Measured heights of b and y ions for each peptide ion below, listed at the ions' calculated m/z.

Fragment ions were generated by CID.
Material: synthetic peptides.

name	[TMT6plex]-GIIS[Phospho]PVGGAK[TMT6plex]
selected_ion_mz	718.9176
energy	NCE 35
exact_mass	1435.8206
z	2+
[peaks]
m_z:287.192 rel:2.00 ann:b1
m_z:376.276 rel:17.00 ann:y1
m_z:400.276 rel:11.00 ann:b2
m_z:447.313 rel:5.00 ann:y2
m_z:504.334 rel:8.00 ann:y3
m_z:513.360 rel:13.00 ann:b3
m_z:561.356 rel:20.00 ann:y4
m_z:575.825 rel:2.00 ann:y9 2+
m_z:660.424 rel:28.00 ann:y5
m_z:680.358 rel:10.00 ann:b4
m_z:757.477 rel:100.00 ann:y6
m_z:876.479 rel:8.00 ann:b6
m_z:924.475 rel:4.00 ann:y7
m_z:933.501 rel:5.00 ann:b7
m_z:990.522 rel:3.00 ann:b8
m_z:1037.559 rel:3.00 ann:y8
m_z:1061.559 rel:29.00 ann:b9

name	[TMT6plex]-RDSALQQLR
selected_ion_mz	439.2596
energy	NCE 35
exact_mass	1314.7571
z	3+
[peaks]
m_z:175.119 rel:22.00 ann:y1
m_z:193.639 rel:9.00 ann:b1 2+
m_z:251.153 rel:46.00 ann:b2 2+
m_z:272.664 rel:6.00 ann:y4 2+
m_z:288.203 rel:7.00 ann:y2
m_z:294.669 rel:14.00 ann:b3 2+
m_z:329.206 rel:6.00 ann:y5 2+
m_z:330.187 rel:10.00 ann:b4 2+
m_z:364.724 rel:1.00 ann:y6 2+
m_z:386.271 rel:3.00 ann:b1
m_z:386.729 rel:26.00 ann:b5 2+
m_z:416.262 rel:28.00 ann:y3
m_z:450.759 rel:27.00 ann:b6 2+
m_z:501.298 rel:27.00 ann:b2
m_z:514.788 rel:100.00 ann:b7 2+
m_z:544.320 rel:43.99 ann:y4
m_z:571.330 rel:62.01 ann:b8 2+
m_z:657.404 rel:15.00 ann:y5
m_z:659.367 rel:4.00 ann:b4
m_z:728.441 rel:7.00 ann:y6
m_z:772.451 rel:4.00 ann:b5
m_z:815.473 rel:15.00 ann:y7
m_z:900.510 rel:4.00 ann:b6
m_z:930.500 rel:1.00 ann:y8
m_z:1028.569 rel:3.00 ann:b7

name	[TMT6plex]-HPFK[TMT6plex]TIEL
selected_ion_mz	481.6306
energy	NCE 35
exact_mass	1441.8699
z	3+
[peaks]
m_z:261.145 rel:7.14 ann:y2
m_z:306.179 rel:2.38 ann:b3 2+
m_z:367.229 rel:54.77 ann:b1
m_z:416.771 rel:2.38 ann:y5 2+
m_z:464.282 rel:7.14 ann:b2
m_z:475.276 rel:14.29 ann:y4
m_z:535.332 rel:26.19 ann:b5 2+
m_z:538.831 rel:80.99 ann:y7 2+
m_z:591.874 rel:100.00 ann:b6 2+
m_z:656.395 rel:33.34 ann:b7 2+
m_z:832.534 rel:4.76 ann:y5

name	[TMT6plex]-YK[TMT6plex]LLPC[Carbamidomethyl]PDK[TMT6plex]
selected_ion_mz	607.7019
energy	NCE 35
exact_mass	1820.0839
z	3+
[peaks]
m_z:294.681 rel:2.00 ann:y3 2+
m_z:374.697 rel:3.00 ann:y4 2+
m_z:376.276 rel:30.00 ann:y1
m_z:393.234 rel:2.00 ann:b1
m_z:423.223 rel:8.00 ann:y5 2+
m_z:432.291 rel:41.99 ann:b3 2+
m_z:479.765 rel:1.00 ann:y6 2+
m_z:488.833 rel:100.00 ann:b4 2+
m_z:491.303 rel:2.00 ann:y2
m_z:537.360 rel:3.00 ann:b5 2+
m_z:588.355 rel:36.01 ann:y3
m_z:617.375 rel:10.00 ann:b6 2+
m_z:714.936 rel:3.00 ann:y8 2+
m_z:723.415 rel:17.00 ann:b8 2+
m_z:748.386 rel:5.00 ann:y4
m_z:750.491 rel:1.00 ann:b2
m_z:845.439 rel:58.01 ann:y5
m_z:863.576 rel:4.00 ann:b3
m_z:958.523 rel:2.00 ann:y6
m_z:976.660 rel:14.00 ann:b4

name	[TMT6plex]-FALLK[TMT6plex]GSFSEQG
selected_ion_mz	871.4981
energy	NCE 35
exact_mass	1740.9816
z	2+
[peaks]
m_z:377.239 rel:20.00 ann:b1
m_z:420.173 rel:6.00 ann:y4
m_z:448.276 rel:28.00 ann:b2
m_z:544.865 rel:13.00 ann:b6 2+
m_z:561.360 rel:34.01 ann:b3
m_z:567.241 rel:2.00 ann:y5
m_z:588.381 rel:32.01 ann:b7 2+
m_z:591.322 rel:1.00 ann:y9 2+
m_z:647.864 rel:27.00 ann:y10 2+
m_z:654.273 rel:2.00 ann:y6
m_z:661.915 rel:39.99 ann:b8 2+
m_z:674.444 rel:24.00 ann:b4
m_z:683.382 rel:18.99 ann:y11 2+
m_z:705.431 rel:40.99 ann:b9 2+
m_z:711.294 rel:4.00 ann:y7
m_z:769.953 rel:91.02 ann:b10 2+
m_z:833.982 rel:100.00 ann:b11 2+
m_z:1031.702 rel:23.00 ann:b5
m_z:1068.552 rel:31.01 ann:y8
m_z:1088.723 rel:7.00 ann:b6
m_z:1175.755 rel:7.00 ann:b7
m_z:1181.636 rel:27.00 ann:y9
m_z:1294.720 rel:18.99 ann:y10
m_z:1322.824 rel:4.00 ann:b8
m_z:1365.758 rel:21.00 ann:y11
m_z:1409.856 rel:4.00 ann:b9
m_z:1538.898 rel:4.00 ann:b10

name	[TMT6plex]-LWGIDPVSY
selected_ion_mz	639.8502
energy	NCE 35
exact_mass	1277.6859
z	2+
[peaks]
m_z:182.081 rel:3.00 ann:y1
m_z:269.113 rel:54.98 ann:y2
m_z:343.254 rel:9.00 ann:b1
m_z:465.234 rel:42.99 ann:y4
m_z:529.334 rel:8.00 ann:b2
m_z:580.261 rel:62.99 ann:y5
m_z:586.355 rel:2.00 ann:b3
m_z:699.439 rel:95.02 ann:b4
m_z:750.367 rel:7.00 ann:y7
m_z:814.466 rel:68.02 ann:b5
m_z:911.519 rel:2.00 ann:b6
m_z:936.446 rel:9.00 ann:y8
m_z:1010.587 rel:100.00 ann:b7
m_z:1097.619 rel:15.00 ann:b8

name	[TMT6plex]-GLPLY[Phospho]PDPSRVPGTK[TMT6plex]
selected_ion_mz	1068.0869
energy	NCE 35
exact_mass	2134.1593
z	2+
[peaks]
m_z:376.276 rel:13.00 ann:y1
m_z:400.276 rel:64.99 ann:b2
m_z:477.323 rel:7.00 ann:y2
m_z:497.328 rel:3.00 ann:b3
m_z:534.345 rel:6.00 ann:y3
m_z:535.830 rel:3.00 ann:y8 2+
m_z:593.343 rel:2.00 ann:y9 2+
m_z:610.413 rel:18.99 ann:b4
m_z:631.398 rel:100.00 ann:y4
m_z:641.869 rel:2.00 ann:y10 2+
m_z:730.466 rel:24.00 ann:y5
m_z:752.892 rel:1.00 ann:b11 2+
m_z:763.384 rel:2.00 ann:y11 2+
m_z:801.418 rel:2.00 ann:b12 2+
m_z:819.926 rel:16.00 ann:y12 2+
m_z:829.929 rel:3.00 ann:b13 2+
m_z:853.442 rel:56.01 ann:b5
m_z:868.453 rel:30.00 ann:y13 2+
m_z:880.453 rel:5.00 ann:b14 2+
m_z:886.567 rel:12.00 ann:y6
m_z:924.995 rel:9.00 ann:y14 2+
m_z:950.495 rel:3.00 ann:b6
m_z:973.599 rel:7.00 ann:y7
m_z:1065.522 rel:1.00 ann:b7
m_z:1070.652 rel:14.00 ann:y8
m_z:1185.679 rel:3.00 ann:y9
m_z:1282.732 rel:27.00 ann:y10
m_z:1405.708 rel:9.00 ann:b10
m_z:1504.776 rel:42.99 ann:b11
m_z:1525.761 rel:4.00 ann:y11
m_z:1601.829 rel:1.00 ann:b12
m_z:1638.845 rel:11.00 ann:y12
m_z:1658.850 rel:2.00 ann:b13
m_z:1735.898 rel:16.00 ann:y13
m_z:1759.898 rel:1.00 ann:b14

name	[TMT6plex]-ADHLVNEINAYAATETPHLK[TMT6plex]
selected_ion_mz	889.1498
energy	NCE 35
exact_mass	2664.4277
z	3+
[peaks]
m_z:301.207 rel:2.00 ann:b1
m_z:313.713 rel:4.00 ann:y3 2+
m_z:333.692 rel:2.00 ann:b4 2+
m_z:362.239 rel:6.00 ann:y4 2+
m_z:376.276 rel:14.00 ann:y1
m_z:383.226 rel:2.00 ann:b5 2+
m_z:412.763 rel:1.00 ann:y5 2+
m_z:416.234 rel:12.00 ann:b2
m_z:440.248 rel:6.00 ann:b6 2+
m_z:489.360 rel:15.00 ann:y2
m_z:504.769 rel:23.00 ann:b7 2+
m_z:527.808 rel:4.00 ann:y7 2+
m_z:553.293 rel:9.00 ann:b3
m_z:561.311 rel:18.01 ann:b8 2+
m_z:563.327 rel:3.00 ann:y8 2+
m_z:598.845 rel:4.00 ann:y9 2+
m_z:618.333 rel:31.01 ann:b9 2+
m_z:626.419 rel:13.00 ann:y3
m_z:653.851 rel:100.00 ann:b10 2+
m_z:666.377 rel:10.00 ann:b4
m_z:680.377 rel:3.00 ann:y10 2+
m_z:715.896 rel:1.00 ann:y11 2+
m_z:723.471 rel:71.00 ann:y4
m_z:735.383 rel:37.99 ann:b11 2+
m_z:765.446 rel:20.00 ann:b5
m_z:770.901 rel:31.01 ann:b12 2+
m_z:772.917 rel:4.00 ann:y12 2+
m_z:806.420 rel:22.00 ann:b13 2+
m_z:824.519 rel:27.00 ann:y5
m_z:829.459 rel:3.00 ann:y13 2+
m_z:856.944 rel:18.99 ann:b14 2+
m_z:879.489 rel:6.00 ann:b6
m_z:921.465 rel:9.00 ann:b15 2+
m_z:951.002 rel:3.00 ann:y15 2+
m_z:953.562 rel:14.00 ann:y6
m_z:971.989 rel:13.00 ann:b16 2+
m_z:1000.536 rel:4.00 ann:y16 2+
m_z:1008.531 rel:7.00 ann:b7
m_z:1020.515 rel:1.00 ann:b17 2+
m_z:1054.609 rel:23.00 ann:y7
m_z:1057.078 rel:2.00 ann:y17 2+
m_z:1089.045 rel:11.00 ann:b18 2+
m_z:1121.615 rel:10.00 ann:b8
m_z:1125.646 rel:38.99 ann:y8
m_z:1145.587 rel:13.00 ann:b19 2+
m_z:1183.121 rel:2.00 ann:y19 2+
m_z:1196.684 rel:17.00 ann:y9
m_z:1235.658 rel:4.00 ann:b9
m_z:1306.695 rel:7.00 ann:b10
m_z:1359.747 rel:7.00 ann:y10
m_z:1430.784 rel:2.00 ann:y11
m_z:1469.759 rel:4.00 ann:b11
m_z:1540.796 rel:3.00 ann:b12
m_z:1544.827 rel:3.00 ann:y12
m_z:1611.833 rel:2.00 ann:b13
m_z:1841.923 rel:2.00 ann:b15

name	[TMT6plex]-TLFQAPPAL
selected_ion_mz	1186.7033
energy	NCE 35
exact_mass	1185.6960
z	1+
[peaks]
m_z:397.245 rel:5.00 ann:y4
m_z:444.302 rel:5.00 ann:b2
m_z:591.370 rel:11.00 ann:b3
m_z:719.429 rel:45.00 ann:b4
m_z:790.466 rel:100.00 ann:b5
m_z:887.519 rel:5.00 ann:b6
m_z:984.572 rel:2.00 ann:b7
m_z:1055.609 rel:28.00 ann:b8

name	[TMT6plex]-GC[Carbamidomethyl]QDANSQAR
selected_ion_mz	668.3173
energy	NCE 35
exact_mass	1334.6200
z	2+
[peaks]
m_z:287.192 rel:3.00 ann:b1
m_z:447.222 rel:4.00 ann:b2
m_z:461.247 rel:3.00 ann:y4
m_z:575.290 rel:8.00 ann:y5
m_z:646.327 rel:100.00 ann:y6
m_z:690.308 rel:75.00 ann:b4
m_z:761.345 rel:17.00 ann:b5
m_z:875.388 rel:11.00 ann:b6
m_z:889.412 rel:5.00 ann:y8
m_z:962.420 rel:3.00 ann:b7
m_z:1049.443 rel:5.00 ann:y9
m_z:1090.479 rel:8.00 ann:b8
m_z:1161.516 rel:13.00 ann:b9

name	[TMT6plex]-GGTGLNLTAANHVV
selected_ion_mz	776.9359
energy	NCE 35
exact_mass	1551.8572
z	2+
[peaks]
m_z:354.214 rel:2.00 ann:y3
m_z:468.257 rel:1.00 ann:y4
m_z:539.294 rel:1.00 ann:y5
m_z:610.331 rel:2.00 ann:y6
m_z:615.366 rel:2.00 ann:b5
m_z:668.862 rel:100.00 ann:b12 2+
m_z:711.378 rel:2.00 ann:y7
m_z:718.396 rel:83.98 ann:b13 2+
m_z:729.409 rel:4.00 ann:b6
m_z:842.493 rel:5.00 ann:b7
m_z:943.541 rel:7.00 ann:b8
m_z:1014.578 rel:7.00 ann:b9
m_z:1085.615 rel:10.00 ann:b10
m_z:1199.658 rel:18.99 ann:b11